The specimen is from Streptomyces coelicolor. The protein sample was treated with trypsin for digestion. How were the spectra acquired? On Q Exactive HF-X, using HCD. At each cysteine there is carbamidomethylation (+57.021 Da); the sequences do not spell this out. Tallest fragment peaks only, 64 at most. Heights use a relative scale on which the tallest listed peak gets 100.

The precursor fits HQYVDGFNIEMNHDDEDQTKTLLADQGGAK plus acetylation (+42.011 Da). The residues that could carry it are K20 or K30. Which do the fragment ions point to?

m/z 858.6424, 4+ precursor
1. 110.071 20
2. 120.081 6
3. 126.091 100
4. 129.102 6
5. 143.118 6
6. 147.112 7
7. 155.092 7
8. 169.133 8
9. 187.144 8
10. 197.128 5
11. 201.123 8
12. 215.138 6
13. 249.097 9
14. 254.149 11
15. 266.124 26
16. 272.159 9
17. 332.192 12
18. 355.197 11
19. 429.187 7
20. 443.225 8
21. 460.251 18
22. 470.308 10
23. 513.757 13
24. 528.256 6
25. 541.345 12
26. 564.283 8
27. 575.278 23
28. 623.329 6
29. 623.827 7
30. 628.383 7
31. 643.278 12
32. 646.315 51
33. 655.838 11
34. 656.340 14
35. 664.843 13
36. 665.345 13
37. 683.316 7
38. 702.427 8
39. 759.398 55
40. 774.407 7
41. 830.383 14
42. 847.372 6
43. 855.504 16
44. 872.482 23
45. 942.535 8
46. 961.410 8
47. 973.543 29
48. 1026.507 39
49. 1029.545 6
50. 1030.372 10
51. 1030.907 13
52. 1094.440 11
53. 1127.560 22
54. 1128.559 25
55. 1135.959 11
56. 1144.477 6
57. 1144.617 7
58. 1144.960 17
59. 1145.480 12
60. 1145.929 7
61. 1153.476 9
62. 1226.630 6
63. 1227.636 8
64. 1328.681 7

Compatible with y6 at 575.278, y7 at 646.315 and y8 at 759.398: K20. Not compatible: K30. Position of the modification: K20. Written out: HQYVDGFNIEMNHDDEDQTK[Acetyl]TLLADQGGAK.

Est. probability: 99%
Peaks accounted for: 147.112 is y1; 332.192 is y4; 460.251 is y5; 575.278 is y6; 646.315 is y7; 759.398 is y8; 872.482 is y9; 266.124 is b2; 429.187 is b3; 528.256 is b4; 643.278 is b5; 847.372 is b7; 961.410 is b8; 1094.440 is b18²⁺; 1144.960 is b19²⁺; 129.102 is y1-H2O; 201.123 is y2-NH3; 443.225 is y5-NH3; 249.097 is b2-NH3; 1135.959 is b19-H2O²⁺; 187.144 is internal-TL-CO; 197.128 is internal-TL-H2O; 215.138 is internal-TL; 254.149 is internal-TK[Acetyl]-H2O; 272.159 is internal-TK[Acetyl]; 110.071 is H immonium; 120.081 is F immonium; 126.091 is K(ac)-NH3 immonium; 143.118 is K(ac) immonium